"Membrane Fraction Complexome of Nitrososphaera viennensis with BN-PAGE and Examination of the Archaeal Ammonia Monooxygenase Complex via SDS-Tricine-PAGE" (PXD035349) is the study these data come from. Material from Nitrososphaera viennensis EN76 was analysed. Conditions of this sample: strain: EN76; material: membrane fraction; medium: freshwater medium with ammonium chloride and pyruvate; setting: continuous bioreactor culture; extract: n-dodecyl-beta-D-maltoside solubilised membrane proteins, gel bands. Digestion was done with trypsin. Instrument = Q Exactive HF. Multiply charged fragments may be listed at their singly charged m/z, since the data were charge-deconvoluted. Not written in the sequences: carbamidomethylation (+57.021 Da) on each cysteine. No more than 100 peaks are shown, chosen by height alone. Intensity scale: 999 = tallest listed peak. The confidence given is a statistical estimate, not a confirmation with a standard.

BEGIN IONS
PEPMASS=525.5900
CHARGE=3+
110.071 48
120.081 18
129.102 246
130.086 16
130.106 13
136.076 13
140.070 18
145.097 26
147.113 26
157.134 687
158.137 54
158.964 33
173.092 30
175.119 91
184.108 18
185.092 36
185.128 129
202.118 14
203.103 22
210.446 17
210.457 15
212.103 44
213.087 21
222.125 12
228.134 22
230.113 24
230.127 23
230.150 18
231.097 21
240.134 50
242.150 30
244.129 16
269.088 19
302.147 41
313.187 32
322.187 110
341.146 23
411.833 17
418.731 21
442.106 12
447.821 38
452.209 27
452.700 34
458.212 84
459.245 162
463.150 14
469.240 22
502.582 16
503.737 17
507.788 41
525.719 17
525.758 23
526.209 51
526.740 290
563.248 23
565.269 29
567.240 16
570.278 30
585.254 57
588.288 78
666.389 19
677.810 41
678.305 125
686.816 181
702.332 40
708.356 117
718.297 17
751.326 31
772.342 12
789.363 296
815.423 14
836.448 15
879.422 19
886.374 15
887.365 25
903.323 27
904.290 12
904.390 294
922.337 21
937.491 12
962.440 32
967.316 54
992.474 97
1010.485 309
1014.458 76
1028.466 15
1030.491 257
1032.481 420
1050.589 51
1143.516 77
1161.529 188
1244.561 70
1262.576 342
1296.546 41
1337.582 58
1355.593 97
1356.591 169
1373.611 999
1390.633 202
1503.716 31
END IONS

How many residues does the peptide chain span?
The peptide has 13 residues.

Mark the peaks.
175.119: y1 +R; 322.187: y2 +F; 459.245: y3 +H; 230.127: y3^2; 588.288: y4 +E; 702.332: y5 +N; 789.363: y6 +S; 904.390: y7 +D; 452.700: y7^2; 1032.481: y8 +K; 1161.529: y9 +E; 1262.576: y10 +T; 1390.633: y11 +Q; 1503.716: y12 +I; 185.128: b2 +AI; 313.187: b3 +Q; 570.278: y4-H2O; 772.342: y6-NH3; 886.374: y7-H2O; 887.365: y7-NH3; 1143.516: y9-H2O; 1244.561: y10-H2O; 1373.611: y11-NH3; 686.816: y11-H2O^2; 157.134: a2; 202.118: internal QT-CO; 203.103: internal TE-CO; 212.103: internal QT-H2O; 213.087: internal TE-H2O; 230.113: internal QT; 231.097: internal TE; 242.150: internal IQ; 244.129: internal KD; 110.071: imm(H); 120.081: imm(F); 158.137: a2 M+1

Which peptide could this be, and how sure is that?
{"AIQTEKDSNEHFR": "almost certain"}

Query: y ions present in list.
y1, y2, y3, y4, y5, y6, y7, y8, y9, y10, y11 and y12.

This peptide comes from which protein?
Uncharacterized protein (NVIE_007020, A0A060HI14), residues 119 to 131.

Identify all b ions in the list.
b2 and b3.